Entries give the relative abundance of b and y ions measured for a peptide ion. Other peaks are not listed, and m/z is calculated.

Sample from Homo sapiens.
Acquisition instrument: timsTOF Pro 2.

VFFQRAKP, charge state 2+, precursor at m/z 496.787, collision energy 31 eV
(244.166 42.3) <y2>,
(247.144 51.6) <b2>,
(471.304 39.7) <y4>,
(522.271 78.9) <b4>,
(599.362 46.4) <y5>,
(678.372 78.9) <b5>,
(746.431 90.7) <y6>,
(749.409 5.2) <b6>,
(877.504 100.0) <b7>,
(893.499 27.3) <y7>

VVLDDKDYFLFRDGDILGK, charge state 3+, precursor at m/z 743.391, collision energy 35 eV
(427.255 35.0) <b4>,
(430.302 75.1) <y4>,
(542.282 78.3) <b5>,
(545.329 47.8) <y5>,
(602.351 15.9) <y6>,
(640.854 96.2) <y11(2+)>,
(670.377 47.8) <b6>,
(678.348 100.0) <b11(2+)>,
(717.378 38.8) <y7>,
(722.385 86.6) <y12(2+)>,
(756.398 68.2) <b12(2+)>,
(779.899 65.0) <y13(2+)>,
(785.404 52.9) <b7>,
(842.422 52.2) <b14(2+)>,
(843.946 89.2) <y14(2+)>,
(873.479 40.8) <y8>,
(899.936 72.0) <b15(2+)>,
(901.460 63.0) <y15(2+)>,
(948.467 69.4) <b8>,
(956.478 52.2) <b16(2+)>,
(958.973 77.1) <y16(2+)>,
(1013.020 45.8) <b17(2+)>,
(1015.515 57.3) <y17(2+)>,
(1020.547 44.6) <y9>,
(1041.531 86.6) <b18(2+)>,
(1065.049 54.8) <y18(2+)>,
(1095.536 48.4) <b9>

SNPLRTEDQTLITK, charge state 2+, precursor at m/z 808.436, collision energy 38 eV
(248.160 75.4) <y2>,
(474.329 100.0) <y4>,
(575.376 51.6) <y5>,
(703.435 31.7) <y6>,
(818.462 30.2) <y7>,
(913.437 53.2) <b8>,
(1048.552 41.3) <y9>,
(1368.712 51.6) <b12>

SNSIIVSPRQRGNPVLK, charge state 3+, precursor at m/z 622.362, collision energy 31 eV
(289.114 100.0) <b3>,
(402.198 28.3) <b4>,
(515.282 42.4) <b5>,
(626.368 94.2) <y11(2+)>,
(675.902 38.7) <y12(2+)>,
(705.384 46.1) <b13(2+)>,
(732.444 61.8) <y13(2+)>,
(788.986 86.4) <y14(2+)>,
(803.445 62.3) <b15(2+)>,
(832.502 46.1) <y15(2+)>,
(859.987 73.3) <b16(2+)>

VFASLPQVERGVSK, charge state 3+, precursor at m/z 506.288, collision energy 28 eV
(234.145 6.3) <y2>,
(247.144 11.4) <b2>,
(318.181 3.5) <b3>,
(333.213 1.4) <y3>,
(387.727 3.2) <y7(2+)>,
(390.235 2.3) <y4>,
(405.213 4.2) <b4>,
(451.756 6.9) <y8(2+)>,
(500.283 100.0) <y9(2+)>,
(518.297 2.4) <b5>,
(546.336 7.8) <y5>,
(556.825 26.4) <y10(2+)>,
(592.825 1.6) <b11(2+)>,
(600.341 30.6) <y11(2+)>,
(635.859 72.6) <y12(2+)>,
(675.378 12.5) <y6>,
(709.394 26.8) <y13(2+)>,
(743.409 1.3) <b7>,
(774.447 16.8) <y7>,
(902.505 8.4) <y8>,
(999.558 60.8) <y9>,
(1112.642 2.2) <y10>,
(1127.621 1.5) <b10>,
(1184.642 1.9) <b11>,
(1199.674 2.8) <y11>,
(1270.711 2.9) <y12>

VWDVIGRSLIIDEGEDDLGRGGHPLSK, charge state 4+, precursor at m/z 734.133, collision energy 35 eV
(286.155 53.8) <b2>,
(401.182 84.2) <b3>,
(413.732 75.4) <b7(2+)>,
(444.282 76.0) <y4>,
(500.250 70.2) <b4>,
(511.299 42.1) <y10(2+)>,
(568.812 42.1) <y11(2+)>,
(613.334 57.3) <b5>,
(670.356 12.3) <b6>,
(719.358 70.2) <y14(2+)>,
(783.879 60.3) <y15(2+)>,
(841.392 100.0) <y16(2+)>,
(897.935 69.0) <y17(2+)>,
(913.489 43.8) <b8>,
(954.477 74.3) <y18(2+)>,
(1026.573 64.3) <b9>,
(1136.617 45.0) <y11>,
(1139.657 47.9) <b10>,
(1251.644 50.9) <y12>,
(1566.751 25.1) <y15>

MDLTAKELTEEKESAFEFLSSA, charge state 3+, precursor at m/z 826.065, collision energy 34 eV
(264.119 58.4) <y3>,
(360.159 27.2) <b3>,
(377.203 40.1) <y4>,
(461.206 13.6) <b4>,
(502.260 17.3) <b9(2+)>,
(524.271 15.3) <y5>,
(532.244 12.9) <b5>,
(566.781 32.9) <b10(2+)>,
(653.314 9.7) <y6>,
(660.339 11.9) <b6>,
(695.350 18.8) <b12(2+)>,
(759.871 17.8) <b13(2+)>,
(789.381 26.5) <b7>,
(800.383 19.1) <y7>,
(803.387 19.8) <b14(2+)>,
(838.906 12.4) <b15(2+)>,
(871.420 17.1) <y8>,
(902.465 21.8) <b8>,
(912.440 13.4) <b16(2+)>,
(976.961 100.0) <b17(2+)>,
(1003.513 2.7) <b9>,
(1050.496 99.0) <b18(2+)>,
(1059.018 18.1) <y19(2+)>,
(1107.038 48.3) <b19(2+)>,
(1115.560 12.4) <y20(2+)>,
(1132.555 28.0) <b10>,
(1150.554 78.2) <b20(2+)>,
(1194.070 15.6) <b21(2+)>,
(1261.598 10.2) <b11>,
(1518.736 11.6) <b13>,
(1676.805 14.9) <b15>

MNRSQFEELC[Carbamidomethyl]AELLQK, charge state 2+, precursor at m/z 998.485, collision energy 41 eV
(275.171 74.3) <y2>,
(388.255 62.5) <y3>,
(501.340 47.1) <y4>,
(630.382 64.0) <y5>,
(701.419 47.8) <y6>,
(974.534 100.0) <y8>,
(1022.436 56.6) <b8>,
(1135.520 30.9) <b9>,
(1295.551 48.5) <b10>